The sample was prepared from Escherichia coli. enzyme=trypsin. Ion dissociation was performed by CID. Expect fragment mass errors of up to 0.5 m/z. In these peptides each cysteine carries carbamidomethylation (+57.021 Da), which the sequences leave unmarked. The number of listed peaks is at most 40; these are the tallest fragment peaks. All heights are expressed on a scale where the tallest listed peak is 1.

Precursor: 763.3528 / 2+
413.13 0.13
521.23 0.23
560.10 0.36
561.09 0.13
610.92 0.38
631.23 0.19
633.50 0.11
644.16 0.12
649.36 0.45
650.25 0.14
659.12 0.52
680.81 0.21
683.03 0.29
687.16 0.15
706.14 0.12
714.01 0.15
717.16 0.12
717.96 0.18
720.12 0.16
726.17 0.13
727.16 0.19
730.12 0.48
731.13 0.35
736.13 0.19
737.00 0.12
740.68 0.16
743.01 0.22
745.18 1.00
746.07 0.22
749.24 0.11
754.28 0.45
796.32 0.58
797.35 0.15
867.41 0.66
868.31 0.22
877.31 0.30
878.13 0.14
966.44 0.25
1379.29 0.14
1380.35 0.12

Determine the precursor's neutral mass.
Multiplying (m/z − 1.00728) by 2 gives a neutral mass of 1524.691 Da.

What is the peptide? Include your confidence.
#1 [Gln->pyro-Glu]-QDDAM[Oxidation]VAFQNFIK | near certain

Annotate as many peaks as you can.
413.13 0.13 [b4]
521.23 0.23 [y4]
560.10 0.36 [b5]
561.09 0.13 [b5+i]
610.92 0.38 [?]
631.23 0.19 [y5-H2O or a6]
633.50 0.11 [?]
644.16 0.12 [?]
649.36 0.45 [y5]
650.25 0.14 [y5+i]
659.12 0.52 [b6]
680.81 0.21 [?]
683.03 0.29 [?]
687.16 0.15 [?]
706.14 0.12 [?]
714.01 0.15 [?]
717.16 0.12 [?]
717.96 0.18 [?]
720.12 0.16 [?]
726.17 0.13 [?]
727.16 0.19 [?]
730.12 0.48 [b7]
731.13 0.35 [?]
736.13 0.19 [?]
737.00 0.12 [?]
740.68 0.16 [?]
743.01 0.22 [?]
745.18 1.00 [?]
746.07 0.22 [?]
749.24 0.11 [?]
754.28 0.45 [prec-H2O(2+)]
796.32 0.58 [y6]
797.35 0.15 [y6+i]
867.41 0.66 [y7]
868.31 0.22 [y7+i]
877.31 0.30 [b8]
878.13 0.14 [b8+i]
966.44 0.25 [y8]
1379.29 0.14 [?]
1380.35 0.12 [?]

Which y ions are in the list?
y4, y5, y6, y7 and y8.

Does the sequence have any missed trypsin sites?
No missed sites.